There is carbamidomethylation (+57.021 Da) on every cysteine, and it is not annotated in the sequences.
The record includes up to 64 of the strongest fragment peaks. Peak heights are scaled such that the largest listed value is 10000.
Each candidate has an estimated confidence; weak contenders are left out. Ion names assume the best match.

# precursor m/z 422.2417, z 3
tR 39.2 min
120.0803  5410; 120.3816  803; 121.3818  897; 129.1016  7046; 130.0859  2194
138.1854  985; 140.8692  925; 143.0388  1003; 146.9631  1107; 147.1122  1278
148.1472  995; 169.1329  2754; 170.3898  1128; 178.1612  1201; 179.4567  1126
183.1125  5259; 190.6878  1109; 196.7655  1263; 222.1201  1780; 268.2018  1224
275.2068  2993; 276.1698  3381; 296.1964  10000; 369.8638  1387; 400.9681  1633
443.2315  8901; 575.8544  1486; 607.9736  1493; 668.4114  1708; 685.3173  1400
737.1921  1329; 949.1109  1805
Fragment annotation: 296.1964 is b3+, 443.2315 is b4+, 129.1016 is y1-H2O+, 120.0803 is imm. F, 183.1125 is b2+, 276.1698 is FK internal, 275.2068 is y2+, 130.0859 is y1-NH3+, 668.4114 is y5+, 147.1122 is y1+, 268.2018 is a3+
First choice: [+26.0157]-VGIM[+15.9949]PGFVFKK
ID confidence: 70%
Other possibilities: [+26.0157]-VGIMP[+15.9949]GFVFKK (15%)
The site of the modification is ambiguous.
Organism: Flavobacterium johnsoniae

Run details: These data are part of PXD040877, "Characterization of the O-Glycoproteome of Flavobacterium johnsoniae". Organism: Flavobacterium johnsoniae UW101. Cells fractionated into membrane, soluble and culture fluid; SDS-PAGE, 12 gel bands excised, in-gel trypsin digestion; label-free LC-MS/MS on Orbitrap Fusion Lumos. Experimental condition: strain: UW101; extract: SDS-PAGE gel bands, trypsin digest. Digest: trypsin. Source instrument: Orbitrap Fusion Lumos.